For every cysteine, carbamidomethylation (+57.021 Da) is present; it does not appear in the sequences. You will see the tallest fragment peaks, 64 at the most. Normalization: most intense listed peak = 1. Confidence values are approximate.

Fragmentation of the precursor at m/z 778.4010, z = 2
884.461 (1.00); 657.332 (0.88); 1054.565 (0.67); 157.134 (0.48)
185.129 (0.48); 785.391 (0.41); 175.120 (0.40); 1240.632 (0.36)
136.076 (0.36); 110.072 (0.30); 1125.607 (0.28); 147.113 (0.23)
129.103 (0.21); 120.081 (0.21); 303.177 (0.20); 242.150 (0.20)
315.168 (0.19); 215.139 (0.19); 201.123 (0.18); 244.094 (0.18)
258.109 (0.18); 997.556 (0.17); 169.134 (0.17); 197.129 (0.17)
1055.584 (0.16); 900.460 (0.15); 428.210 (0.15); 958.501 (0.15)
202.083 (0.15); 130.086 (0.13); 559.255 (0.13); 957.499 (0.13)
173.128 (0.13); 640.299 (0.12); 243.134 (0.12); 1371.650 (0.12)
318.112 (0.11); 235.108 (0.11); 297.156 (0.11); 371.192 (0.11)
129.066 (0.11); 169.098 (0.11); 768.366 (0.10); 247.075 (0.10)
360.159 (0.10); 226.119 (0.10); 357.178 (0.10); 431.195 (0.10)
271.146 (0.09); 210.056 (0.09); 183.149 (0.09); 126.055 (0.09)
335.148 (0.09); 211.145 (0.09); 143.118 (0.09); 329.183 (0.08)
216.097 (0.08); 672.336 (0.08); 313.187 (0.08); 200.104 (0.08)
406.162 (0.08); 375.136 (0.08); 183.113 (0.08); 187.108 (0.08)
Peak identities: y1 +R (175.120), y2 +Q (303.177), y5 +PQE (657.332), y6 +Q (785.391), y7 +V (884.461), y8 +I (997.556), y9 +G (1054.565), y10 +A (1125.607), y11 +D (1240.632), b2 +AL (185.129), b4 +MD (431.195), b6 +AG (559.255), b7 +I (672.336), y5-NH3 (640.299), y6-NH3 (768.366), a2 (157.134), internal-AG (129.066), internal-QP (226.119), internal-AGI (242.150), internal-DAG (244.094), internal-MD (247.075), internal-QE (258.109), internal-MDA (318.112), internal-DAGI (357.178), internal-LMD (360.159), internal-MDAG (375.136)
Candidate: ALMDAGIVQPQEQR (confidence 99%)
Cleavages seen: 10 of 13
Source protein: ALG-1 INteracting protein (ain-1, Q17740)
Protein positions: 614-627
Protein's organism: Caenorhabditis elegans
Order not shown by the fragments: A1-L2, P10-E12

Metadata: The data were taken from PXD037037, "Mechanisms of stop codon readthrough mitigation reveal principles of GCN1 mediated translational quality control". The study covers Caenorhabditis elegans and Homo sapiens. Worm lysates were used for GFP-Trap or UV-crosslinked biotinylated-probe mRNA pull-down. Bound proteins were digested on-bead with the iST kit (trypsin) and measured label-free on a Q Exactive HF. The proteins underwent trypsin digestion. Mass spectrometer Q Exactive HF, fragmentation HCD.